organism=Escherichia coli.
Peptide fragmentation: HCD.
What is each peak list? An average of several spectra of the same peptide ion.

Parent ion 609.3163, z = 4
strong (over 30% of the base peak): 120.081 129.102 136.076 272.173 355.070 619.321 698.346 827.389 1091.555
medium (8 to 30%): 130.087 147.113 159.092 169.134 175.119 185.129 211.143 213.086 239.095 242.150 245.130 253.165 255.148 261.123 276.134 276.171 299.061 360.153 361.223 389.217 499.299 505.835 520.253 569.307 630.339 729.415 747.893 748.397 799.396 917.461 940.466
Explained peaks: y1 147.113; y4 389.217; y5 520.253; y6 619.321; y10 1091.555; y14 2+ 747.893; b5 569.307; b6 698.346; b7 827.389; b8 940.466; y1-H2O 129.102; y1-NH3 130.087; b2-NH3 253.165; b3-H2O 2+ 175.119; a7 799.396; int LA 185.129; int PD 213.086; int LAG 242.150; int AGF 276.134; int FK 276.171; int PDF 360.153; imm F 120.081; y14 2+ isotope 748.397
First choice: IRPSDEELAGFKPDFIVMNGAK
Certainty: 90%
Molecular formula: C109H172N28O33S | Backbone bonds with an ion: 9 of 21 | Protein: Phosphoenolpyruvate carboxykinase (ATP) (pckA, P22259) | Position in protein: 153-174